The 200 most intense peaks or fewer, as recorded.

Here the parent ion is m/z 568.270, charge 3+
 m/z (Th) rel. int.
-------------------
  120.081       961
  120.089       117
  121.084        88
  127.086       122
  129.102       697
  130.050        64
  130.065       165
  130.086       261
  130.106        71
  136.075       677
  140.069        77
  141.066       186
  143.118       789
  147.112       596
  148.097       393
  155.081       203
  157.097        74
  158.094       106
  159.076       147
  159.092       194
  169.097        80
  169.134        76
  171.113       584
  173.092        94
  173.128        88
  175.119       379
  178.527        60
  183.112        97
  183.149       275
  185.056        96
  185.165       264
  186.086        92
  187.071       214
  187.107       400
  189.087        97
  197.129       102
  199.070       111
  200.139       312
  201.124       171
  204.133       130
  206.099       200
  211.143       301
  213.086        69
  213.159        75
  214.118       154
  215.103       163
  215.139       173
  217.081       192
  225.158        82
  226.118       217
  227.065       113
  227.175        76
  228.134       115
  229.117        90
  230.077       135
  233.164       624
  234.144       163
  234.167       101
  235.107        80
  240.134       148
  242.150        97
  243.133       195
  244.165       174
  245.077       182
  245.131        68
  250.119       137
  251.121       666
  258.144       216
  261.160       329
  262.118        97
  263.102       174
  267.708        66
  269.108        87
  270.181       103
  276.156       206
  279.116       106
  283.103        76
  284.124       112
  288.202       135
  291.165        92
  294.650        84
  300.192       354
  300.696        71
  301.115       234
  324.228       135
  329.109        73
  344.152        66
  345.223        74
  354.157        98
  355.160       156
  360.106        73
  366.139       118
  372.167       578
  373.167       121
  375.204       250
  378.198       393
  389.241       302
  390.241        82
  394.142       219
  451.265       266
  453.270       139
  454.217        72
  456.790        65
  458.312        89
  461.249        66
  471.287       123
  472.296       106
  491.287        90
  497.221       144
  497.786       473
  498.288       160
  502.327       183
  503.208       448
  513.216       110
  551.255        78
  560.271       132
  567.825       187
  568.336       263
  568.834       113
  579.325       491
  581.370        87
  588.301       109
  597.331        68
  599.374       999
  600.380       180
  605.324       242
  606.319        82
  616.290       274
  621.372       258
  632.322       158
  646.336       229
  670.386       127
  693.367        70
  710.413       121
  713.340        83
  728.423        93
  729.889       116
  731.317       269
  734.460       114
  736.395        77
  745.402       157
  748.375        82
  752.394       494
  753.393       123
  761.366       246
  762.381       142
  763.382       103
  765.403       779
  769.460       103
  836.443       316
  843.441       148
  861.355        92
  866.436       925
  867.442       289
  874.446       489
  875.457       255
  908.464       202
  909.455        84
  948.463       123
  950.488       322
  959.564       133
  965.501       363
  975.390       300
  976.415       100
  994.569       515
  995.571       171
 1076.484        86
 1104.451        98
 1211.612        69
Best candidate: AYHMIDEDEPLLEK
Certainty: high
Monoisotopic mass: 1701.7920 Da; Intensity explained: 23%; Bonds covered: 12 of 13; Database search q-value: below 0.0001; Precursor neutral mass: 1701.788 Da; Stretches of unproven order: A1-Y2
Fragment ions:
y1: 147.112
y2: 276.156
y3: 389.241
y4: 502.327
y5: 599.374
y5^2+: 300.192
y6: 728.423
y7: 843.441
b2: 235.107
b3: 372.167
b4: 503.208
b5: 616.290
b6: 731.317
b8: 975.390
y1-18: 129.102
y1-17: 130.086
y2-18: 258.144
y5-18: 581.370
y6-18: 710.413
b3-18: 354.157
a5: 588.301
internal PLL: 324.228
internal DED: 360.106
internal EPLL: 453.270
internal HMID: 497.221
Imm-Y: 136.075
y5^2+ isotope: 300.696
b3 isotope: 373.167
y3 isotope: 390.241
y5 isotope: 600.380
Likely also present: GLVNFNISGSK (2+, m/z 568.31): b2 171.113, y2 234.144, b3 270.181, y3 291.165, y4 378.198, y6 605.324, y7 752.394, y8 866.436, y9 965.501

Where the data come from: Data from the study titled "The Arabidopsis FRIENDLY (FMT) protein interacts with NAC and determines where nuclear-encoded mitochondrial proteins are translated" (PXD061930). Derived from Arabidopsis thaliana. Experimental condition: material: seedlings; time: 8 days growth, 6 h biotin labelling; medium: liquid medium; extract: streptavidin-purified biotinylated proteins, on-bead trypsin digest. Peptides were generated by digestion with trypsin. MS instrument: Q Exactive Plus.